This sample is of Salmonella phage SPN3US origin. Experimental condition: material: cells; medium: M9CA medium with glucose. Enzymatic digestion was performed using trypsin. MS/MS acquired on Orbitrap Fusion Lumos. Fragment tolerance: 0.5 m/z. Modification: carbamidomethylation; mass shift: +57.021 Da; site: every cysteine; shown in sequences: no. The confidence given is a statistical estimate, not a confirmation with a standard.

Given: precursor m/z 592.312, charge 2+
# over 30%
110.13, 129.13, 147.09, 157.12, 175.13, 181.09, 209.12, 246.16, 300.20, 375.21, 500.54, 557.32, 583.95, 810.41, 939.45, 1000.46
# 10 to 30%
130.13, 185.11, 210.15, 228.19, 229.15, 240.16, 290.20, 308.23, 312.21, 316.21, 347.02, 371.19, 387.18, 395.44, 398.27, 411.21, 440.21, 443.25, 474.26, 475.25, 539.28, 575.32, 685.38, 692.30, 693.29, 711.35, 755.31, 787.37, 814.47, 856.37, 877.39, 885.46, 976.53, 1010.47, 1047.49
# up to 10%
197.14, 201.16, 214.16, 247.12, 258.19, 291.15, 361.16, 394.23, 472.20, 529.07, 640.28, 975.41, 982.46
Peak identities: 147.09 (y1 +K), 246.16 (y2 +V), 474.26 (y4 +PM), 975.41 (y9), 209.12 (b2 +HA), 308.23 (b3 +V), 129.13 (y1-H2O), 228.19 (y2-H2O), 229.15 (y2-NH3), 290.20 (b3-H2O), 692.30 (b7-H2O), 181.09 (a2)
Best match: HAVTE(+14.02)ASPMVK - likely